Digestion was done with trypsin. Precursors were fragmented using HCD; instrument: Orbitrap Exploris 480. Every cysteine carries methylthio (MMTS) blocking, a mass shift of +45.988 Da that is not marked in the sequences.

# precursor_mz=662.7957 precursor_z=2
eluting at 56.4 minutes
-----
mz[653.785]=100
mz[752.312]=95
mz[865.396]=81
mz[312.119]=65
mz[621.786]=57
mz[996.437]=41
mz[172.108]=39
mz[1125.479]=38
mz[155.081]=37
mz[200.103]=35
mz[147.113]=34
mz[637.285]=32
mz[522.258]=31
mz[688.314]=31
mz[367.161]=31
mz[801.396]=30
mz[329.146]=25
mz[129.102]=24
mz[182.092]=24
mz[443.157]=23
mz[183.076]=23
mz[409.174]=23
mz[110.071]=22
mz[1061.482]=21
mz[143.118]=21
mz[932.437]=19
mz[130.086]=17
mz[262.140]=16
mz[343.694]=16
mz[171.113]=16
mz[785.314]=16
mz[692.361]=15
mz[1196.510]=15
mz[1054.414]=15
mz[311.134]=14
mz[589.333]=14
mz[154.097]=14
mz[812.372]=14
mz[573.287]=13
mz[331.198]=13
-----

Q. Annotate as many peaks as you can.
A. y1 = 147.113; y2 = 262.140; y3 = 409.174; y4 = 522.258; y5 = 637.285; y6 = 752.312; y7 = 865.396; y8 = 996.437; y9 = 1125.479; y10 = 1196.510; b2 = 200.103; b3 = 329.146; y1-H2O = 129.102; y1-NH3 = 130.086; y5-CH4SO = 573.287; y6-CH4SO = 688.314; y7-CH4SO = 801.396; y8-CH4SO = 932.437; y9-CH4SO = 1061.482; b2-H2O = 182.092; b2-NH3 = 183.076; b3-H2O = 311.134; b3-NH3 = 312.119; b4-NH3 = 443.157; b7-H2O = 785.314; a2 = 172.108; prec-H2O 2+ = 653.785

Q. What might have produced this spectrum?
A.
1. QAEMLDDLM[Oxidation]DK	0.99

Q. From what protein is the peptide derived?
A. Adenylate kinase 2, mitochondrial (Ak2, P29410), residues 107 to 117.

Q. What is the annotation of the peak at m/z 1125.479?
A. Ion y9 is the peak at m/z 1125.479: the last 9 residues (EMLDDLMDK), charge 1+.

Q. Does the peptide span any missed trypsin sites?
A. No missed sites.